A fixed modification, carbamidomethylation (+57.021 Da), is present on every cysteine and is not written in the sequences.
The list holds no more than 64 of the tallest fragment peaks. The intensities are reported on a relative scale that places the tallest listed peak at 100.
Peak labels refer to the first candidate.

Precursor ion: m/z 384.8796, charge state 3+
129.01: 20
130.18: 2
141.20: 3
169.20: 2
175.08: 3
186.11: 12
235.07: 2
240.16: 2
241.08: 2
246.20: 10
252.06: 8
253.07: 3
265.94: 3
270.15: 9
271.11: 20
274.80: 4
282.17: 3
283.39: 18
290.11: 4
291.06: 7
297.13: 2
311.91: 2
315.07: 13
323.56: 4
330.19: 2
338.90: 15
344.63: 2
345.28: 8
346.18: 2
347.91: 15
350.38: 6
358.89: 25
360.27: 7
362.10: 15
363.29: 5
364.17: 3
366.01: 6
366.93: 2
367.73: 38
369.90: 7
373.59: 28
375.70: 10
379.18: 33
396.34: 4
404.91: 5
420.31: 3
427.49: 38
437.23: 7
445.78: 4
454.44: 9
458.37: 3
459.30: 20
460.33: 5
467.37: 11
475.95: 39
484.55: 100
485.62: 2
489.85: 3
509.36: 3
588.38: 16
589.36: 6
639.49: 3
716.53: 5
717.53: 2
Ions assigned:
| m/z | ion |
|---|---|
| 175.08 | y1 +R |
| 246.20 | y2 +A |
| 345.28 | y3 +V |
| 459.30 | y4 +N |
| 588.38 | y5 +E |
| 716.53 | y6 +K |
| 358.89 | y6++ |
| 427.49 | y7++ +H |
| 484.55 | y8++ +N |
| 186.11 | b2 +GK |
| 437.23 | b4 +NH |
| 283.39 | b5++ +K |
| 347.91 | b6++ +E |
| 454.44 | b8++ +NV |
| 489.85 | b9++ +A |
| 282.17 | b3-H2O |
| 338.90 | b6-H2O++ |
| 379.18 | p-H2O+++ |
| 460.33 | y4 13C |
| 589.36 | y5 13C |
| 717.53 | y6 13C |
Likeliest peptide: GKNHKENVAR
Estimated probability: 99%
PTMs: none
Elemental formula: C47H81N19O15
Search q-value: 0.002
Organism: Mus musculus
Observed mass: 1151.617 Da
Stretches of unproven order: G1-K2

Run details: Sampled organism(s): Mus musculus. Digest: trypsin. Note that the instrument was LTQ Orbitrap. Fragments were measured at unit resolution, so match them within 0.5 m/z.